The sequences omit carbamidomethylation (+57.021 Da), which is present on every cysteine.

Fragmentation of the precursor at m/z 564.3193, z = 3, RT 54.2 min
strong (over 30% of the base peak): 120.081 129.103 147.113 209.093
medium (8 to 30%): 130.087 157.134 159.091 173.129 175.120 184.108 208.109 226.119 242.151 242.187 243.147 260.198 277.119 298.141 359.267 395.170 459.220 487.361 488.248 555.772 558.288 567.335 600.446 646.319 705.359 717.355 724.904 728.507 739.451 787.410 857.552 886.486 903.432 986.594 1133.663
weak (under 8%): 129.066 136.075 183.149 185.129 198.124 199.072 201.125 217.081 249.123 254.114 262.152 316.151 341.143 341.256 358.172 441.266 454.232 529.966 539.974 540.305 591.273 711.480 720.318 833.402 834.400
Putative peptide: NKDTVFEEQIKVLK (0.99)
Monoisotopic mass: 1689.9301 Da
Error: +3.5 ppm
Bonds covered: 12 of 13
Order not fixed by the main ion series: N1-K2
Peaks accounted for: 120.081 [immonium F], 129.103 [y1-H2O], 130.087 [y1-NH3], 147.113 [y1], 173.129 [internal-TV-CO], 199.072 [internal-DT-H2O], 201.125 [internal-TV], 217.081 [internal-DT], 226.119 [b2-NH3], 242.151 [internal-QI], 242.187 [y2-H2O], 243.147 [b2], 249.123 [internal-FE-CO], 260.198 [y2], 277.119 [internal-FE], 298.141 [internal-DTV-H2O], 316.151 [internal-DTV], 341.143 [b3-NH3], 341.256 [y3-H2O], 358.172 [b3], 359.267 [y3], 459.220 [b4], 487.361 [y4], 558.288 [b5], 567.335 [y9++], 600.446 [y5], 705.359 [b6], 711.480 [y6-NH3], 724.904 [y12++], 728.507 [y6], 834.400 [b7], 857.552 [y7], 986.594 [y8], 1133.663 [y9]

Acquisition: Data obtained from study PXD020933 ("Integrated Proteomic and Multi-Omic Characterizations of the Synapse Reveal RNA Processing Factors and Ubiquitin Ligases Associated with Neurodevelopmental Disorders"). Organisms in this study: Homo sapiens and Mus musculus. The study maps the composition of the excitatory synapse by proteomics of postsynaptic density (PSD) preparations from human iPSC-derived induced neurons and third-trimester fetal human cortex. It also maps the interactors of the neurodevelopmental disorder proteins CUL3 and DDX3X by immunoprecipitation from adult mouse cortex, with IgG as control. Sample conditions: material: cortex; genotype: wild type; treatment: immunoprecipitation with anti-CUL3; time: adult; extract: immunoprecipitate. The enzyme used for digestion was trypsin. The peptide ions were fragmented by HCD; the mass spectrometer was Q Exactive.